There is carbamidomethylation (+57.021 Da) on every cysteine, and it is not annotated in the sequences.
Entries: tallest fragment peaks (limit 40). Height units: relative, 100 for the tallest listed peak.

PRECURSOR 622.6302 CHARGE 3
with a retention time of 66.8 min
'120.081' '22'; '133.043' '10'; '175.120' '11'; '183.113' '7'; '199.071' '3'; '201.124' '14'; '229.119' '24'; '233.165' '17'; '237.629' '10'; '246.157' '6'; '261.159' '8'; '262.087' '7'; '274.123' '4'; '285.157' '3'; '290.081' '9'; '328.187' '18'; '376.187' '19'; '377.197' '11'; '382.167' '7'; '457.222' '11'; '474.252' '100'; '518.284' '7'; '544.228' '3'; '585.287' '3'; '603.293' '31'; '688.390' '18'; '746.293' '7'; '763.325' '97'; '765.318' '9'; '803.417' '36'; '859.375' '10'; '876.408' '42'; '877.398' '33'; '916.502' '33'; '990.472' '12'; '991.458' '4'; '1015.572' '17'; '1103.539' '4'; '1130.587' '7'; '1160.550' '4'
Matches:
  FLDIGCGGGLLCEPMAR - very strong
Modified residues: only the fixed ones
Formula: C79H128N22O24S3
Error: +2.9 ppm
Share of listed intensity explained: 76%
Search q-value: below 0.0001
Protein's organism: Brucella abortus
Neutral mass: 1864.869 Da
Order not fixed by the main ion series: F1-L2, I4-C6
Assignments: 474.25 y4, 763.33 y6, 876.41 y7, 877.40 b9, 603.29 y5, 229.12 internal-LD, 120.08 F immonium, 376.19 b3, 233.17 a2, 201.12 internal-LD-CO, 990.47 b10, 175.12 y1, 457.22 y4-NH3, 377.20 y3, 133.04 C(cam) immonium, 237.63 y4(2+), 859.38 b9-H2O, 290.08 internal-CE, 261.16 b2, 746.29 y6-NH3, 262.09 internal-CE-CO, 382.17 y6(2+), 246.16 y2, 274.12 internal-LC, 1160.55 y11, 585.29 y5-H2O, 285.16 internal-GGGL

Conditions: The sample originates from Brucella abortus. Recorded for this sample: strain: 104-M; material: cells. Cleavage enzyme: trypsin. The peptides were measured on Q Exactive.